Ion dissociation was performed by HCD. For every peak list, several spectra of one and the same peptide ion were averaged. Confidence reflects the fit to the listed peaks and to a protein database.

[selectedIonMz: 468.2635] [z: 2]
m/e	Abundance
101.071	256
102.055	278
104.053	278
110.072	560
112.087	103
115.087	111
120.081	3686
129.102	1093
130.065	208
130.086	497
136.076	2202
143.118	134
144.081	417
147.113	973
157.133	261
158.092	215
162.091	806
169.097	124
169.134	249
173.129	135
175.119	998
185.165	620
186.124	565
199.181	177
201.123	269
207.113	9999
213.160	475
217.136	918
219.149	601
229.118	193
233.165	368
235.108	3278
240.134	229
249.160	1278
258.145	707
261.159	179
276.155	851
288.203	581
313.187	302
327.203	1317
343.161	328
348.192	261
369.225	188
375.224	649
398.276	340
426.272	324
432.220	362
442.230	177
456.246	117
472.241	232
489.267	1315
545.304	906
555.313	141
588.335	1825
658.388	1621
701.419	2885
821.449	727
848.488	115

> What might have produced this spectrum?
#1 SFLVNVEK | 99%

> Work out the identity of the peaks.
[(147.11, "y1"), (276.16, "y2"), (375.22, "y3"), (489.27, "y4"), (588.34, "y5"), (701.42, "y6"), (848.49, "y7"), (235.11, "b2"), (348.19, "b3"), (129.10, "y1-H2O"), (130.09, "y1-NH3"), (258.15, "y2-H2O"), (472.24, "y4-NH3"), (207.11, "a2"), (185.17, "internal-LV-CO"), (201.12, "internal-VE-CO"), (213.16, "internal-LV"), (229.12, "internal-VE"), (233.17, "internal-FL-CO"), (261.16, "internal-FL"), (313.19, "internal-VNV"), (327.20, "internal-LVN"), (343.16, "internal-NVE"), (426.27, "internal-LVNV"), (442.23, "internal-VNVE"), (102.06, "imm(E)"), (120.08, "imm(F)")]

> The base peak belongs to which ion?
The m/z 207.113 peak is a2, meaning the first 2 residues (SF), charge 1+, minus CO.